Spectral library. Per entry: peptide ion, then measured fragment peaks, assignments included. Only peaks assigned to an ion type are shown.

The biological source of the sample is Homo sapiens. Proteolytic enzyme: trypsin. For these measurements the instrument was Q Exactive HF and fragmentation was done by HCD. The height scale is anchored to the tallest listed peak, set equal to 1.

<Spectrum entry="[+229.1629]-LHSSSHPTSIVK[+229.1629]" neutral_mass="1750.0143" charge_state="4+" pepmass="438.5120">
<x>110.072 230.170 240.660 315.259 343.254 376.276 430.733 475.345 480.314 567.345 588.428 636.367 654.376 675.461 713.414 723.399 741.409 850.472 878.470</x>
<h>1.00 0.58 0.04 0.08 0.15 0.46 0.05 0.27 0.07 0.04 0.03 0.04 0.07 0.05 0.04 0.08 0.11 0.03 0.04</h>
<label>"immonium H" "intact tag" "b(2) 2+" "a(1)" "b(1)" "y(1)" "b(6)-H2O 2+" "y(2)" "b(2)" "b(3)" "y(3)" "y(10) 2+" "b(4)" "y(4)" "a(5)" "b(5)-H2O" "b(5)" "a(6)" "b(6)"</label>
</Spectrum>
P(correct): 99%

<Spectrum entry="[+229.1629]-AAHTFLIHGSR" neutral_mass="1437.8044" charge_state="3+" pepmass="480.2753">
<x>110.072 112.087 120.081 158.093 167.093 175.119 195.088 209.103 221.129 223.155 228.619 230.170 249.123 251.150 255.155 262.151 273.212 282.120 296.674 301.162 301.207 302.146 305.679 319.172 344.249 364.234 370.208 372.244 379.213 435.757 438.221 439.205 456.231 509.304 552.290 569.316 592.341 610.351 682.399 739.409 757.420 829.468 870.505 930.517</x>
<h>1.00 0.04 0.21 0.07 0.03 0.20 0.20 0.03 0.10 0.02 0.14 0.23 0.04 0.09 0.32 0.03 0.05 0.03 0.37 0.02 0.18 0.03 0.25 0.20 0.11 0.03 0.07 0.53 0.04 0.02 0.02 0.09 0.28 0.20 0.03 0.17 0.05 0.07 0.13 0.03 0.04 0.06 0.02 0.02</h>
<label>"immonium H" "immonium R-NH3" "immonium F" "y(1)-NH3" "int HG-CO" "y(1)" "int HG" "int AH" "int TF-CO" "int IH-CO" "y(4) 2+" "intact tag" "int TF" "int IH" "b(3) 2+" "y(2)" "a(1)" "int HGS" "b(4)-H2O 2+" "y(3)-H2O" "b(1)" "y(3)-NH3" "b(4) 2+" "y(3)" "a(2)" "int LIH" "b(5)-H2O 2+" "b(2)" "b(5) 2+" "b(6) 2+" "y(4)-H2O" "y(4)-NH3" "y(4)" "b(3)" "y(5)-NH3" "y(5)" "b(4)-H2O" "b(4)" "y(6)" "b(5)-H2O" "b(5)" "y(7)" "b(6)" "y(8)"</label>
</Spectrum>
P(correct): 99%

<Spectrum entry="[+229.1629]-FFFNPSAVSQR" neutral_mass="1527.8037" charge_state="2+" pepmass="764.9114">
<x>112.087 120.081 158.092 175.119 230.170 238.119 256.129 286.151 303.178 349.243 355.198 373.183 377.238 390.210 489.279 496.312 524.307 560.317 643.381 671.376 727.374 744.400 757.423 785.419 841.416 858.442 951.498 969.502 1005.512 1012.544 1040.543 1152.580</x>
<h>0.03 0.13 0.05 0.18 1.00 0.06 0.06 0.03 0.02 0.15 0.03 0.05 0.19 0.03 0.02 0.06 0.16 0.02 0.04 0.12 0.03 0.13 0.03 0.24 0.03 0.05 0.02 0.04 0.07 0.03 0.03 0.08</h>
<label>"immonium R-NH3" "immonium F" "y(1)-NH3" "y(1)" "intact tag" "int PSA-H2O" "int PSA" "y(2)-NH3" "y(2)" "a(1)" "int PSAV" "y(3)-NH3" "b(1)" "y(3)" "y(4)" "a(2)" "b(2)" "y(5)" "a(3)" "b(3)" "y(7)-NH3" "y(7)" "a(4)" "b(4)" "y(8)-NH3" "y(8)" "b(6)-H2O" "b(6)" "y(9)" "a(7)" "b(7)" "y(10)"</label>
</Spectrum>
P(correct): 99%

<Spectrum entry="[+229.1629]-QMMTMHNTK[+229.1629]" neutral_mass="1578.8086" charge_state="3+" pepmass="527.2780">
<x>110.072 230.170 241.112 252.109 269.107 330.234 356.202 358.229 364.716 376.276 459.313 461.274 477.324 489.269 573.357 574.340 591.367 592.315 620.310 693.363 703.347 711.400 721.357 728.426 824.403 834.387 852.398</x>
<h>1.00 0.33 0.01 0.06 0.02 0.06 0.03 0.26 0.03 0.18 0.04 0.04 0.22 0.34 0.02 0.09 0.29 0.05 0.36 0.10 0.15 0.02 0.37 0.05 0.07 0.04 0.10</h>
<label>"immonium H" "intact tag" "int MH-CO" "int HN" "int MH" "a(1)" "y(4)-NH3 2+" "b(1)" "y(4) 2+" "y(1)" "y(2)-H2O" "a(2)" "y(2)" "b(2)" "y(3)-H2O" "y(3)-NH3" "y(3)" "a(3)" "b(3)" "a(4)" "b(4)-H2O" "y(4)-NH3" "b(4)" "y(4)" "a(5)" "b(5)-H2O" "b(5)"</label>
</Spectrum>
P(correct): 99%

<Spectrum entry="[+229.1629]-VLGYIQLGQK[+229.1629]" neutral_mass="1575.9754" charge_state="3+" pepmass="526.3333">
<x>136.076 171.113 186.087 214.155 230.170 242.150 244.158 299.172 301.244 329.238 359.249 376.276 414.328 442.323 471.349 486.323 487.308 499.344 504.334 544.329 561.356 634.413 657.415 662.407 674.440 747.497 775.491 785.472 802.498 875.555 903.550</x>
<h>0.25 0.01 0.02 0.03 0.44 0.04 0.04 0.01 0.12 0.23 0.01 0.37 0.02 0.17 0.02 0.02 0.08 0.79 0.13 0.06 0.57 0.47 0.01 1.00 0.19 0.06 0.21 0.05 0.02 0.02 0.09</h>
<label>"immonium Y" "int LG" "int GQ" "int IQ-CO" "intact tag" "int IQ" "y(2)-NH3 2+" "int QLG" "a(1)" "b(1)" "y(1)-NH3" "y(1)" "a(2)" "b(2)" "a(3)" "y(2)-H2O" "y(2)-NH3" "b(3)" "y(2)" "y(3)-NH3" "y(3)" "a(4)" "y(4)-NH3" "b(4)" "y(4)" "a(5)" "b(5)" "y(5)-NH3" "y(5)" "a(6)" "b(6)"</label>
</Spectrum>
P(correct): 99%